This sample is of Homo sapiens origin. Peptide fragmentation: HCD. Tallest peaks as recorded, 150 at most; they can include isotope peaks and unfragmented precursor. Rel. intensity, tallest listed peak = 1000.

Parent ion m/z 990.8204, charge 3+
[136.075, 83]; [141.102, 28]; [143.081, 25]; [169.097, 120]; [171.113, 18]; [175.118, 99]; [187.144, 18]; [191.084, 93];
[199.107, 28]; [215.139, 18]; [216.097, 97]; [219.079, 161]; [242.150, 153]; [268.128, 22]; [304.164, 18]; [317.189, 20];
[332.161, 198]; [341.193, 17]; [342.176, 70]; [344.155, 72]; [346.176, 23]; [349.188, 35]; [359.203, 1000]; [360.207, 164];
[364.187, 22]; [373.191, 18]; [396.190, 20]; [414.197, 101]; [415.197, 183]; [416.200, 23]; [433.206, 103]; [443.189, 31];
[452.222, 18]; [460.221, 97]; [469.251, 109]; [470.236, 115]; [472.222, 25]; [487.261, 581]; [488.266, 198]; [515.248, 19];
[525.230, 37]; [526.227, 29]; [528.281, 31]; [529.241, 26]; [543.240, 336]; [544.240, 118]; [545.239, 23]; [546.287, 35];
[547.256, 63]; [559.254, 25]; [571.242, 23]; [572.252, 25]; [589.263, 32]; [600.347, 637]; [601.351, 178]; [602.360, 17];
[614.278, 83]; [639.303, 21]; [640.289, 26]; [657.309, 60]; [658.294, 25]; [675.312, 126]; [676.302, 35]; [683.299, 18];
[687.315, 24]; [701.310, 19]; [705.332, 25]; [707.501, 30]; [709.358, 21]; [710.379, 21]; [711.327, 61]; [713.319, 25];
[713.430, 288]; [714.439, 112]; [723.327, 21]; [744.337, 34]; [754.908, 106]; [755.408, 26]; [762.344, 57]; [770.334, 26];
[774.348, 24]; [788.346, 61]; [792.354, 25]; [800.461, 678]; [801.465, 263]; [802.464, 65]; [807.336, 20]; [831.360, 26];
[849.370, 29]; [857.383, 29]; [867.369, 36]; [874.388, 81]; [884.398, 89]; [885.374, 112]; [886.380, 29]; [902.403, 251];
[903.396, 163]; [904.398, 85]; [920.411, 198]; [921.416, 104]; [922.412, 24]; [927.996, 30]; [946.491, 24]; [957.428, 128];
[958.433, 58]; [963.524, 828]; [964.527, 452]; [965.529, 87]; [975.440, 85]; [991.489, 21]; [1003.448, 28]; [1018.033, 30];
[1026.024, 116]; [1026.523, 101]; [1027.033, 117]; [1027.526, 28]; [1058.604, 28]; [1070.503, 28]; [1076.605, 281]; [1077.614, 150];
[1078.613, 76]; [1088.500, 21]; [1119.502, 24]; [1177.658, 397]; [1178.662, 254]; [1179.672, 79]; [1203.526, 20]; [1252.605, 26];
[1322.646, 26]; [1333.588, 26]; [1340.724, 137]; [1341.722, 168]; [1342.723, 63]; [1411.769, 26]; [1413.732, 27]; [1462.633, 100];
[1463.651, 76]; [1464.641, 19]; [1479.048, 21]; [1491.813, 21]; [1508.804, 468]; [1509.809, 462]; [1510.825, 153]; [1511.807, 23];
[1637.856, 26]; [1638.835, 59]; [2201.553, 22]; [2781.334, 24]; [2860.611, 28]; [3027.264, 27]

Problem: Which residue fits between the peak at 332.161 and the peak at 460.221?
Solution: Taking the difference yields 128.060, in agreement with glutamine (Q), residue mass 128.059.

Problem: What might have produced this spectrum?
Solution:
- SMIQSQSSAPTSQEPAYTLYSLIQPSR	very high

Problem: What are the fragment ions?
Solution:
175.118  y1
359.203  y3
487.261  y4
600.347  y5
713.430  y6
800.461  y7
963.524  y8
1076.605  y9
1177.658  y10
1340.724  y11
1411.769  y12
1508.804  y13
754.908  y13^2+
1637.856  y14
1026.024  y18^2+
219.079  b2
332.161  b3
460.221  b4
547.256  b5
675.312  b6
762.344  b7
849.370  b8
920.411  b9
1333.588  b13
1462.633  b14
341.193  y3-H2O
342.176  y3-NH3
469.251  y4-H2O
470.236  y4-NH3
946.491  y8-NH3
1058.604  y9-H2O
443.189  b4-NH3
529.241  b5-H2O
657.309  b6-H2O
744.337  b7-H2O
831.360  b8-H2O
902.403  b9-H2O
191.084  a2
304.164  a3
141.102  internal AP-CO
169.097  internal AP
171.113  internal PT-CO
187.144  internal TL-CO
199.107  internal PT
215.139  internal TL
216.097  internal QS
242.150  internal IQ
344.155  internal QSQ
346.176  internal LYS-H2O
364.187  internal LYS
373.191  internal MIQ
414.197  internal PTSQ
433.206  internal PAYT
543.240  internal PTSQE
546.287  internal PAYTL
640.289  internal PTSQEP
709.358  internal PAYTLY
136.075  Imm-Y
360.207  y3 isotope
488.266  y4 isotope
544.240  internal PTSQE isotope
545.239  internal PTSQE 2nd isotope
601.351  y5 isotope
602.360  y5 2nd isotope
714.439  y6 isotope
755.408  y13^2+ isotope
801.465  y7 isotope
802.464  y7 2nd isotope
921.416  b9 isotope
922.412  b9 2nd isotope
964.527  y8 isotope
965.529  y8 2nd isotope
1026.523  y18^2+ isotope
1027.033  y18^2+ 2nd isotope
1027.526  y18^2+ 3rd isotope
1077.614  y9 isotope
1078.613  y9 2nd isotope
1178.662  y10 isotope
1179.672  y10 2nd isotope
1341.722  y11 isotope
1342.723  y11 2nd isotope
1509.809  y13 isotope
1510.825  y13 2nd isotope

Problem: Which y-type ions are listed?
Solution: y1, y3, y4, y5, y6, y7, y8, y9, y10, y11, y12, y13, y14 and y18.